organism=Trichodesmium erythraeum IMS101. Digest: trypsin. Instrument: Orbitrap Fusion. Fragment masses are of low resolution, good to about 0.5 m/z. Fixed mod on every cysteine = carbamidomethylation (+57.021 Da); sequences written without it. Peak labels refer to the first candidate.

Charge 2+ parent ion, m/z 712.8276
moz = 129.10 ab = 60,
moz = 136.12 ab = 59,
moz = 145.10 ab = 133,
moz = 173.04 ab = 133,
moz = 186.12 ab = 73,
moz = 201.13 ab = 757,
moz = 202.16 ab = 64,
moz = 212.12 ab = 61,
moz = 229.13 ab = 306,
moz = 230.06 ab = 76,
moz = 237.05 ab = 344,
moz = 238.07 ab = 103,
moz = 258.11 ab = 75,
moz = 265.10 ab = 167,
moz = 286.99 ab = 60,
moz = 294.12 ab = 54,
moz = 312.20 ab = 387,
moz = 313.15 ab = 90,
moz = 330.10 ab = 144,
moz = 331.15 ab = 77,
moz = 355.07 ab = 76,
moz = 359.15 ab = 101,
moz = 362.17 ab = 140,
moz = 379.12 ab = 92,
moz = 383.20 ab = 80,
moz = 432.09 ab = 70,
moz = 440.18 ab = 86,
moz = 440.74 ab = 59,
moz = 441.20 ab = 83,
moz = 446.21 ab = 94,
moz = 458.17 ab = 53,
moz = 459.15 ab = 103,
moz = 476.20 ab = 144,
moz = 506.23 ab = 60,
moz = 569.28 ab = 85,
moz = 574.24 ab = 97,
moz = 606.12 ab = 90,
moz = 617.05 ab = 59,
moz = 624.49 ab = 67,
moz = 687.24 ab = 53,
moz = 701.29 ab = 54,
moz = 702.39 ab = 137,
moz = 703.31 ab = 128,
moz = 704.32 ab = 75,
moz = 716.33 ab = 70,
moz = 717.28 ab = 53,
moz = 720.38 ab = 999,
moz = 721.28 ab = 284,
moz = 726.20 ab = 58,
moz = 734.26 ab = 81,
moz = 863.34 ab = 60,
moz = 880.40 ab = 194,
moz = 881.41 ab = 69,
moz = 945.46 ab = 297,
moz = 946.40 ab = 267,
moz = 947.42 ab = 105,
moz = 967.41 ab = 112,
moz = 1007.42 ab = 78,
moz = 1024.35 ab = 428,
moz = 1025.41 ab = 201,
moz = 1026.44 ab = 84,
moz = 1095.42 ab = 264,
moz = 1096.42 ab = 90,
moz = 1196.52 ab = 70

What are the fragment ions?
362.17: y3
476.20: y4
720.38: y6
880.40: y7
440.74: y7 2+
967.41: y8
1024.35: y9
1095.42: y10
1196.52: y11
229.13: b2
330.10: b3
129.10: y1-H2O
258.11: y2-NH3
459.15: y4-NH3
702.39: y6-H2O
863.34: y7-NH3
1007.42: y9-NH3
312.20: b3-H2O
383.20: b4-H2O
440.18: b5-H2O
687.24: b7-H2O
201.13: a2
721.28: y6 isotope
881.41: y7 isotope
1025.41: y9 isotope
1096.42: y10 isotope

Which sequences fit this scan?
1. DLTAGSCPFNSQK [0.99]